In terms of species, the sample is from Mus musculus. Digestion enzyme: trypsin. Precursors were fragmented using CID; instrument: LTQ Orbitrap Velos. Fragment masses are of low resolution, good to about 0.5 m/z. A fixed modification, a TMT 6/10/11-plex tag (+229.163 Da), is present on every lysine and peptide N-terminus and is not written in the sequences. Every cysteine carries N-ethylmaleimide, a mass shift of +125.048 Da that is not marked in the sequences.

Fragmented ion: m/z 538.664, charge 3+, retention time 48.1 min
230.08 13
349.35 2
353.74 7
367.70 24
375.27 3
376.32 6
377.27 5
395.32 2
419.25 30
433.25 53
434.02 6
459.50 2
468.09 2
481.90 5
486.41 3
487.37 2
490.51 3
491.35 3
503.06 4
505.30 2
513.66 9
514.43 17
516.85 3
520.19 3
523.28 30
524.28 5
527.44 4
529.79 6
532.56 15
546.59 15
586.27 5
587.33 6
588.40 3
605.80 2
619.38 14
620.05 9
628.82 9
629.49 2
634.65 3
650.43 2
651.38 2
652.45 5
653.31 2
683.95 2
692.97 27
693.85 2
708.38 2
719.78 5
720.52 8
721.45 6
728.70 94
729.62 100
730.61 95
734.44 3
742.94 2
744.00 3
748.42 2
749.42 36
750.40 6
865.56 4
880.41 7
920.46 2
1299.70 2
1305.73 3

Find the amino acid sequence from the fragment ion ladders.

Converting the precursor at m/z 538.664 (3+) to neutral mass gives 1612.970 Da.

y ladder from the C-terminus, baseline water + proton = 19.018:
y1 376.32: +357.30 = K(+229.16)
y2 523.28: +146.96 = F
y3 652.45: +129.17 = E
y4 749.42: +96.97 = P
y5 880.41: +130.99 = M
From the final y ion to the full peptide (MH+): 733.57 = maybe F + K(+229.16), or K(+229.16) + M(+15.99), after taking off the terminal +229.16; order not shown

b ions in order from the N-terminus, measured from a proton (1.007):
b2 734.44: +733.43 = maybe F + K(+229.16), or K(+229.16) + M(+15.99), after taking off the terminal +229.16; order not shown
b3 865.56: +131.12 = M

From these steps alone: {733.43}MPEFK.

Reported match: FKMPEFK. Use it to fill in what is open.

733.43: (+229.16)-FK(+229.16), 733.489 by calculation
Total: 1612.962 Da calculated, 1612.970 Da from the precursor.

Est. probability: 0.99
Interpreted peaks: b3++ at 433.25; y4+ at 749.42; y2+ at 523.28; b2++ at 367.70; prec-H2O+++ at 532.56; b5++ at 546.59; y6++ at 619.38; b6++ at 620.05; y5+ at 880.41; y4+ iso1 at 750.40; y1+ at 376.32; b4++ at 481.90; y3+ at 652.45; y2+ iso1 at 524.28; b3+ at 865.56; y4++ at 375.27; b2+ at 734.44; y3+ iso1 at 653.31; y2-H2O+ at 505.30; a1+ at 349.35